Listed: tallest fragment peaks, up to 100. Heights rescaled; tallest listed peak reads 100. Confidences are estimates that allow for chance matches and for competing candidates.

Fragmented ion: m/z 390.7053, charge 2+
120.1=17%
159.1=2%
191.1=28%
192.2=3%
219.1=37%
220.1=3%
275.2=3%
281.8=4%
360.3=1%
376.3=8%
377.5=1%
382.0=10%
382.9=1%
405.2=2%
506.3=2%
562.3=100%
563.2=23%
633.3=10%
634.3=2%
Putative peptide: FAWTAGK (99%)
Modifications: none
Chemical formula: C38H53N9O9
Explained intensity: 89%
Observed mass: 779.396 Da
Stretches of unproven order: A5-K7
Fragment matches: immonium W (159.1); a2 (191.1); b2 (219.1); y3 (275.2); y5++ (281.8); y4 (376.3); precursor-H2O++ (382.0); b3 (405.2); b4 (506.3); y5 (562.3); y5 isotope (563.2); y6 (633.3)

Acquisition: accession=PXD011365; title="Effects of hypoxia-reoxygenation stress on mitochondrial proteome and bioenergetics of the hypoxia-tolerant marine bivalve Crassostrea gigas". The biological material was derived from Magallana gigas. Conditions of this sample: material: gill mitochondria; extract: phosphoprotein-enriched mitochondrial proteins. Peptides were produced with trypsin as the protease. Fragments were measured at unit resolution, so match them within 0.5 m/z.